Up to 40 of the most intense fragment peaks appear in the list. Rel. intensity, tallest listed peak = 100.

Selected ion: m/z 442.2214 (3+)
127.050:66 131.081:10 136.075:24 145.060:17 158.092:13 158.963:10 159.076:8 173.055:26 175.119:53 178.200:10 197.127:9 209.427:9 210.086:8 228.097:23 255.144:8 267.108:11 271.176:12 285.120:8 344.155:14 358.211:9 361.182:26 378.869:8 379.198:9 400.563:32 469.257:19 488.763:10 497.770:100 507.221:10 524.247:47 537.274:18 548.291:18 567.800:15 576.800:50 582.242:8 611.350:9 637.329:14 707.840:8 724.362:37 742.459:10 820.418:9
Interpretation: GDGTGGK(me2)SIYGER (prob. 0.90)
Elemental formula: C55H89N17O21 | Theoretical neutral mass: 1323.6419 Da | Intensity explained: 66% | Cleavages seen: 9 of 12 | Protein's organism: Mus musculus | Observed mass: 1323.642 Da | Order not shown by the fragments: G1-D2, G6-K7, G11-E12
Assignments: y1 at 175.119, y3 at 361.182, y4 at 524.247, y5 at 637.329, y6 at 724.362, y8^2 at 469.257, y9^2 at 497.770, y10^2 at 548.291, y11^2 at 576.800, b2 at 173.055, y1-17 at 158.092, y3-17 at 344.155, y4-17 at 507.221, y9-18^2 at 488.763, y11-18^2 at 567.800, a2 at 145.060, internal GT-28 at 131.081, internal GT at 159.076, internal GGK(me2) at 271.176, internal GGK(me2)S at 358.211, immonium Y at 136.075

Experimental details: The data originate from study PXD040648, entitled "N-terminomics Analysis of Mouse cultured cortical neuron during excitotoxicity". Species: Mus musculus. Experimental condition: strain: C57BL/6; material: primary cortical neurons (embryonic, 7 days in vitro); medium: neurobasal medium with B27; extract: N-terminal peptide enrichment (TAILS); fraction: fraction 1. Digestion of the proteins employed trypsin. The mass spectrometer used was LTQ Orbitrap, with HCD as the fragmentation method.